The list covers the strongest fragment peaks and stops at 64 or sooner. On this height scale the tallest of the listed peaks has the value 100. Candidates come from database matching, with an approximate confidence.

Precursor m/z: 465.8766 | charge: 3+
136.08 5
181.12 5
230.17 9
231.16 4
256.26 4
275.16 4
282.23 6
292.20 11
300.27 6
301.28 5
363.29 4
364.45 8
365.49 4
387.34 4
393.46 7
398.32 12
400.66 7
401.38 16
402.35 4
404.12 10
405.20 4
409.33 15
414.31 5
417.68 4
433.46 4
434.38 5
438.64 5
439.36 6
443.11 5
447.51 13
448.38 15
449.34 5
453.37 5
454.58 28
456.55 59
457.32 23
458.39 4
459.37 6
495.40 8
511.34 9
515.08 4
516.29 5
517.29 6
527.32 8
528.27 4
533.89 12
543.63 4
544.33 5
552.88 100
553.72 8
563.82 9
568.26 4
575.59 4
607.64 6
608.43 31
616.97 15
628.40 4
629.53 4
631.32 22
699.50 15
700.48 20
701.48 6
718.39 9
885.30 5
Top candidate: YQDFDSELGGHK
Certainty: secure, 99%
Molecular formula: C61H86N16O22 | Matched intensity: 23% | Observed mass: 1394.608 Da
Matched peaks:
136.08 5 ?
181.12 5 ?
230.17 9 ?
231.16 4 ?
256.26 4 ?
275.16 4 b2-NH3
282.23 6 ?
292.20 11 b2
300.27 6 ?
301.28 5 ?
363.29 4 ?
364.45 8 y7^2+
365.49 4 ?
387.34 4 ?
393.46 7 ?
398.32 12 y4
400.66 7 ?
401.38 16 ?
402.35 4 ?
404.12 10 ?
405.20 4 ?
409.33 15 ?
414.31 5 ?
417.68 4 ?
433.46 4 ?
434.38 5 ?
438.64 5 ?
439.36 6 ?
443.11 5 ?
447.51 13 ?
448.38 15 ?
449.34 5 ?
453.37 5 ?
454.58 28 ?
456.55 59 ?
457.32 23 ?
458.39 4 ?
459.37 6 ?
495.40 8 y9^2+
511.34 9 y5
515.08 4 ?
516.29 5 ?
517.29 6 ?
527.32 8 ?
528.27 4 ?
533.89 12 ?
543.63 4 ?
544.33 5 ?
552.88 100 y10^2+
553.72 8 ?
563.82 9 ?
568.26 4 ?
575.59 4 ?
607.64 6 ?
608.43 31 ?
616.97 15 ?
628.40 4 ?
629.53 4 ?
631.32 22 ?
699.50 15 ?
700.48 20 ?
701.48 6 ?
718.39 9 ?
885.30 5 b7

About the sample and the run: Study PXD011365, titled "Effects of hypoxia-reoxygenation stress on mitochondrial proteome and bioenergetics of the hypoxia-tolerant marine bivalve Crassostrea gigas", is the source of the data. The sample derives from Magallana gigas. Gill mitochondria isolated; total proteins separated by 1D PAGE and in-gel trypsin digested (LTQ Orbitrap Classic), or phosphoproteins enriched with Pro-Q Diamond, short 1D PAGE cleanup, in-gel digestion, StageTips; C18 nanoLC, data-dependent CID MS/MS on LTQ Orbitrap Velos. Sample conditions: material: gill mitochondria; extract: phosphoprotein-enriched mitochondrial proteins. The peptides come from proteins digested with trypsin. MS2 resolution: low (0.5 m/z tolerance).